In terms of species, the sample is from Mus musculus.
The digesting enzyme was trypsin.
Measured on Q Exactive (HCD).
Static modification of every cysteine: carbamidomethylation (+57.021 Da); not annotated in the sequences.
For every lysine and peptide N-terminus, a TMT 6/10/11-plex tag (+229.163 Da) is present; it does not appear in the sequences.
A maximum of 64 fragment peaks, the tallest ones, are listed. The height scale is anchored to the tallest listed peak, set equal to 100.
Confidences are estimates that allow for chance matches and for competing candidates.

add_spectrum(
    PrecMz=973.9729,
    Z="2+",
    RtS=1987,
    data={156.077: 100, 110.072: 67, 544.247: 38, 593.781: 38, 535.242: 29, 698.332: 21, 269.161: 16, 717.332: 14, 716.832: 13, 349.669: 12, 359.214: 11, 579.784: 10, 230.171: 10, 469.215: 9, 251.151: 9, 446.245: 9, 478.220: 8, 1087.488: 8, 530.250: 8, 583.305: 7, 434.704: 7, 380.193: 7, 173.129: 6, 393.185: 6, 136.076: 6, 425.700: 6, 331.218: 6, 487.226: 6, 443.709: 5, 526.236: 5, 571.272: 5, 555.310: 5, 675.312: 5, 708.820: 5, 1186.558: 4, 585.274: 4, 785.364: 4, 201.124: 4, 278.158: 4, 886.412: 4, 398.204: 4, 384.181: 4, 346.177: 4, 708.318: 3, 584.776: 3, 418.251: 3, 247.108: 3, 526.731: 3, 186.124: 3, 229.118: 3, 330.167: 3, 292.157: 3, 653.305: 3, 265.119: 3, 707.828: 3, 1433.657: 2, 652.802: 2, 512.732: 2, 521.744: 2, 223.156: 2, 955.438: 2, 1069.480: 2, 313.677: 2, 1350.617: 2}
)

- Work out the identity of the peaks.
  - 156.077: y1 +H
- 269.161: y2 +L
- 398.204: y3 +E
- 359.214: b1 +E
- 446.245: b2 +S
- 583.305: b3 +H
- 698.332: b4 +D
- 785.364: b5 +S
- 886.412: b6 +T
- 487.226: b7²⁺ +S
- 1087.488: b8 +N
- 544.247: b8²⁺
- 1186.558: b9 +V
- 593.781: b9²⁺
- 675.312: b10²⁺ +Y
- 251.151: y2-H2O
- 380.193: y3-H2O
- 955.438: b7-H2O
- 478.220: b7-H2O²⁺
- 1069.480: b8-H2O
- 535.242: b8-H2O²⁺
- 584.776: b9-H2O²⁺
- 585.274: b9-NH3²⁺
- 716.832: b11-H2O²⁺
- 331.218: a1
- 418.251: a2
- 555.310: a3
- 173.129: internal-TV-CO
- 201.124: internal-TV
- 229.118: internal-VE
- 247.108: internal-YT-H2O
- 265.119: internal-YT
- 330.167: internal-TVE
- 110.072: Imm-H
- 136.076: Imm-Y
- 230.171: tag ion
- 717.332: b11-H2O²⁺ M+1

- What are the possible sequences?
  ESHDSTSNVYTVELH
Conf.: very strong

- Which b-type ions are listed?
  b1, b2, b3, b4, b5, b6, b7, b8, b9 and b10.